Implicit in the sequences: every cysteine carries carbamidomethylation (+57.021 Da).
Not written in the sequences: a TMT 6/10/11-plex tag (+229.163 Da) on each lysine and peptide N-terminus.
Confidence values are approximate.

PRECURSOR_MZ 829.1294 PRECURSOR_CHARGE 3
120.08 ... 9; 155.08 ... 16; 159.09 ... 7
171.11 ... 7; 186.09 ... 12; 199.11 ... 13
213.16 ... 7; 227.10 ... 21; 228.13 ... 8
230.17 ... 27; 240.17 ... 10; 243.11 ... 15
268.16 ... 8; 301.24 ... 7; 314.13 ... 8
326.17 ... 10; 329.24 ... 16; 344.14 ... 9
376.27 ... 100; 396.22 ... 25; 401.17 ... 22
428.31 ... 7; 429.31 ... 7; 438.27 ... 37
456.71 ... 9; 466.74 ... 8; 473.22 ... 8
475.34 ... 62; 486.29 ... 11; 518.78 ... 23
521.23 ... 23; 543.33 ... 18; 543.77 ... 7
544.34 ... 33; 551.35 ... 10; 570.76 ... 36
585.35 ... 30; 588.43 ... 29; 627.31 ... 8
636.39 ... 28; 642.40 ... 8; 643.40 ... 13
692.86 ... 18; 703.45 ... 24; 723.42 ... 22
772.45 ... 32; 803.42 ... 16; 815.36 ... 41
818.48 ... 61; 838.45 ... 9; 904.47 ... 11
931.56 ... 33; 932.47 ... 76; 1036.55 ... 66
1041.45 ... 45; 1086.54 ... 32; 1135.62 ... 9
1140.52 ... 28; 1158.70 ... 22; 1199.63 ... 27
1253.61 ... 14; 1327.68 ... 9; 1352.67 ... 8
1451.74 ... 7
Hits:
1) QQVW(diox)EPGLQGGLIDDLVK (90%)
Mods: dioxidation on W4 | Calculated mass: 2484.3630 Da | Error: +1.4 ppm | Bonds covered: 13 of 17 | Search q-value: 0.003 | Precursor neutral mass: 2484.366 Da | Residues whose order the peaks leave open: Q1-Q2, P6-G7, G10-L12
Annotation:
ion	m/z
y1	376.27
b5	932.47
y2	475.34
y5	818.48
y6	931.56
b7	1086.54
b3	585.35
y3	588.43
intact tag	230.17
b8	1199.63
PGLQ internal	396.22
y4	703.45
y9	1158.70
b4	803.42
QGG internal	243.11
b2	486.29
a5	904.47
IDD internal	344.14
b9	1327.68
GGL internal	228.13
PGL internal	268.16
Imm-W	159.09

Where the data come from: Source organism: Oceanidesulfovibrio marinus. Conditions of this sample: run type: fraction series; strain: CS1; material: cells. The proteins underwent trypsin digestion. Acquired on Q Exactive Plus with HCD.